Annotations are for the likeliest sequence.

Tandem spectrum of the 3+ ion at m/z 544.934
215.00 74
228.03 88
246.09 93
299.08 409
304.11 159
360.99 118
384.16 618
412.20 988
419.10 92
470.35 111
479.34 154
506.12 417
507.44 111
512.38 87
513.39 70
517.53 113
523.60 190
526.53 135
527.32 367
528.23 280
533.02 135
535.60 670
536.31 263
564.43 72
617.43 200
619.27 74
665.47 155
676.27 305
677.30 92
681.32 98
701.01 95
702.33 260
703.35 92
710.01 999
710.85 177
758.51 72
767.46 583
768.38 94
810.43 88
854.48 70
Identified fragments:
- y2 +ER, 304.11
- y3 +D, 419.10
- y4 +S, 506.12
- y5 +L, 619.27
- y6 +G, 676.27
- y7 2+ +M(ox), 412.20
- y9 2+ +AE, 512.38
- y11 2+ +PL, 617.43
- y13 2+ +GK, 710.01
- y14 2+ +D, 767.46
- b2 +VD, 215.00
- b8, 810.43
- b11 2+ +M(ox)GL, 564.43
- b13 2+ +SD, 665.47
- y13-H2O 2+, 701.01
- y14-H2O 2+, 758.51
- b9-H2O 2+, 470.35
- b9 2+ or b5-H2O, 479.34
- b7 or y12 2+, 681.32
- y6 13C, 677.30
First choice: VDGKPLAEM(ox)GLSDER
Confidence: 0.99
Alternatives: none close
Mods: oxidation on M9
Molecular formula: C67H113N19O26S
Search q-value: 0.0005
Measured neutral mass: 1631.780 Da

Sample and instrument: Digested with trypsin. Fragmentation by CID; spectra measured on LTQ Orbitrap Velos. Low-resolution MS/MS; allow 0.5 m/z on fragment masses.